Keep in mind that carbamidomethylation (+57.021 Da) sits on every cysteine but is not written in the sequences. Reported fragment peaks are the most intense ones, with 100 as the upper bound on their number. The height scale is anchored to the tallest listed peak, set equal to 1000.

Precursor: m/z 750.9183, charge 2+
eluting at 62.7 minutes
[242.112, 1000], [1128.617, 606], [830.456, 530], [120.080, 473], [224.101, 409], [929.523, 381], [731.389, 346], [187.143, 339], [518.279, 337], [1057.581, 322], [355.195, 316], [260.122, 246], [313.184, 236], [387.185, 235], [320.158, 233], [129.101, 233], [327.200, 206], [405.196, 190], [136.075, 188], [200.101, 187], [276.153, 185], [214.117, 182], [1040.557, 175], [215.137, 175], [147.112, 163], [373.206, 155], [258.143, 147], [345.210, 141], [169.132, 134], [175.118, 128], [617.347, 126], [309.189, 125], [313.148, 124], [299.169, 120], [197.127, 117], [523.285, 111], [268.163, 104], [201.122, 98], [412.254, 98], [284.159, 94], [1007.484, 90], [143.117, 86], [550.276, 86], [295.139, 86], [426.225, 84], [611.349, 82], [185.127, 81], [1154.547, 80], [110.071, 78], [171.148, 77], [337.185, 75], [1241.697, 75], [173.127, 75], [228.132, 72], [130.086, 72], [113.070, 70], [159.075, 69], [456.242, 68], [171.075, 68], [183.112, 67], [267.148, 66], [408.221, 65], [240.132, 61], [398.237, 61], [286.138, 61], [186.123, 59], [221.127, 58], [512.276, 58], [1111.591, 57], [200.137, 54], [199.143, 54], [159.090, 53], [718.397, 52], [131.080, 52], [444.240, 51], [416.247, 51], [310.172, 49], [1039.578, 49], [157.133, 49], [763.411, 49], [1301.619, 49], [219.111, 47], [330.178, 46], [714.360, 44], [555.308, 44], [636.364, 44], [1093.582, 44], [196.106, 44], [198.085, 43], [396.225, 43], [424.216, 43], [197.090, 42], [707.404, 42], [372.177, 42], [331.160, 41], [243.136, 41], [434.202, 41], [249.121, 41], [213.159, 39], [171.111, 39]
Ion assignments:
129.10 y1-H2O
130.09 y1-NH3
131.08 a2
147.11 y1
157.13 internal-IA-CO
159.08 b2
171.15 internal-VV-CO
185.13 internal-IA
186.12 internal-VN-CO
187.14 internal-TI-CO
197.13 internal-TI-H2O
199.14 internal-VV
200.10 internal-AQ
200.14 internal-QV-CO
213.16 internal-VL
214.12 internal-VN
215.14 internal-TI
228.13 internal-QV
242.11 b3-H2O
258.14 y2-H2O
260.12 b3
276.15 y2
299.17 internal-AQV
313.18 internal-IAQ
327.20 internal-QVV
345.21 a4
355.20 b4-H2O
373.21 b4
387.19 y3-H2O
398.24 internal-AQVV
405.20 y3
412.25 internal-IAQV
416.25 a5
444.24 b5
456.24 internal-NVLE
518.28 y4
617.35 y5
714.36 y6-NH3
731.39 y6
830.46 y7
929.52 y8
1039.58 y9-H2O
1040.56 y9-NH3
1057.58 y9
1111.59 y10-NH3
1128.62 y10
1241.70 y11
Peptide call: ASTIAQVVNVLEEK
Confidence: 0.99
Also possible: none close
Mods: none
Molecular formula: C65H113N17O23
Theoretical neutral mass: 1499.8195 Da
Precursor error: +1.7 ppm
Share of listed intensity explained: 65%
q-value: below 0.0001
Precursor neutral mass: 1499.822 Da
Probable co-eluting peptide: VTFFDESSSLLEK/2 at m/z 751.38, with b2 201.12, y7 763.41, y9 1007.48, y10 1154.55, y11 1301.62

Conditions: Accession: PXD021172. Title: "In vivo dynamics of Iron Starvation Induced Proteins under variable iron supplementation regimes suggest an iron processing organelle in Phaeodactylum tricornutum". The origin of the sample is Phaeodactylum tricornutum. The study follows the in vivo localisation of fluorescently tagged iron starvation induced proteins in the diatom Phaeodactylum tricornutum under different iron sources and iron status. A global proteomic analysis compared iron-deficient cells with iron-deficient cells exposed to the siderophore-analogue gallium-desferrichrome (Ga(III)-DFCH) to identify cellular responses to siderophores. Conditions of this sample: material: cells. Proteolysis was carried out with trypsin. Tandem mass spectra were obtained on Q Exactive Plus.